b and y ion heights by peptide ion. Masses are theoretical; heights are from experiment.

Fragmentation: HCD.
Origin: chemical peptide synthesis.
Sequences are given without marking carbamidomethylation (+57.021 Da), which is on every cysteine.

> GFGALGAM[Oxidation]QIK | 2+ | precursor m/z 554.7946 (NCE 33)
147.113 = 32 = y1
205.097 = 38 = b2
260.197 = 13 = y2
262.119 = 87 = b3
333.156 = 38 = b4
388.255 = 5 = y3
388.720 = 17 = y7++
446.240 = 8 = b5
526.284 = 4 = y10++
535.291 = 12 = y4
574.298 = 3 = b7
606.328 = 15 = y5
663.349 = 100 = y6
776.433 = 54 = y7
847.471 = 7 = y8
904.492 = 29 = y9

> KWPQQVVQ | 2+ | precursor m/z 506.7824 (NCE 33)
147.076 = 100 = y1
246.145 = 34 = y2
270.650 = 6 = b4++
315.182 = 8 = b2
334.679 = 18 = b5++
345.213 = 1 = y3
384.214 = 7 = b6++
412.234 = 1 = b3
433.748 = 1 = b7++
473.272 = 2 = y4
540.293 = 7 = b4
601.330 = 1 = y5
668.352 = 19 = b5
698.383 = 5 = y6
767.420 = 20 = b6
866.488 = 10 = b7

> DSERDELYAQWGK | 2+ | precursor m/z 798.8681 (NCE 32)
147.113 = 41 = y1
204.134 = 91 = y2
390.214 = 100 = y3
488.210 = 11 = b4
504.717 = 5 = b8++
518.272 = 12 = y4
540.236 = 8 = b9++
589.309 = 17 = y5
603.237 = 15 = b5
633.317 = 5 = y10++
732.279 = 23 = b6
741.355 = 18 = y12++
752.373 = 9 = y6
845.364 = 42 = b7
1008.427 = 47 = b8
1079.464 = 46 = b9
1109.526 = 4 = y9
1207.523 = 100 = b10
1393.602 = 15 = b11
1450.623 = 17 = b12

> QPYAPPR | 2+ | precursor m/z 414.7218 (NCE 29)
175.119 = 23 = y1
272.172 = 10 = y2
302.166 = 1 = y5++
350.692 = 4 = y6++
369.224 = 100 = y3
440.262 = 37 = y4
603.325 = 90 = y5
654.325 = 1 = b6
700.378 = 3 = y6

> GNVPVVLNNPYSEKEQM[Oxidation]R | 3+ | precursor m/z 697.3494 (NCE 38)
136.074 = 6 = imm Y
172.072 = 100 = b2
175.119 = 9 = y1
271.140 = 9 = b3
450.213 = 6 = y3
579.255 = 8 = y4
592.274 = 16 = y9++
649.296 = 6 = y10++
706.317 = 5 = y11++
707.350 = 9 = y5
762.859 = 8 = y12++
812.393 = 6 = y13++
836.393 = 6 = y6
923.425 = 13 = y7
1086.488 = 5 = y8
1183.541 = 19 = y9
1297.584 = 2 = y10
1411.627 = 2 = y11

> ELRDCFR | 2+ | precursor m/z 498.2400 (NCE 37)
175.119 = 47 = y1
243.134 = 4 = b2
322.187 = 15 = y2
377.177 = 7 = y5++
399.235 = 9 = b3
433.719 = 100 = y6++
482.218 = 65 = y3
514.262 = 24 = b4
597.245 = 68 = y4
674.293 = 22 = b5
821.361 = 9 = b6

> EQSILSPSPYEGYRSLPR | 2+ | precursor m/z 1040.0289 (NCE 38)
175.119 = 47 = y1
258.108 = 74 = b2
272.172 = 49 = y2
345.140 = 100 = b3
385.256 = 20 = y3
458.225 = 19 = b4
472.288 = 40 = y4
619.320 = 38 = y10++
662.836 = 4 = y11++
711.362 = 52 = y12++
754.878 = 46 = y13++
755.393 = 6 = b7
811.420 = 27 = y14++
848.474 = 40 = y7
867.962 = 11 = y15++
911.478 = 17 = y16++
975.508 = 29 = y17++
1237.632 = 17 = y10
1324.664 = 5 = y11
1421.717 = 45 = y12
1508.749 = 25 = y13
1621.833 = 11 = y14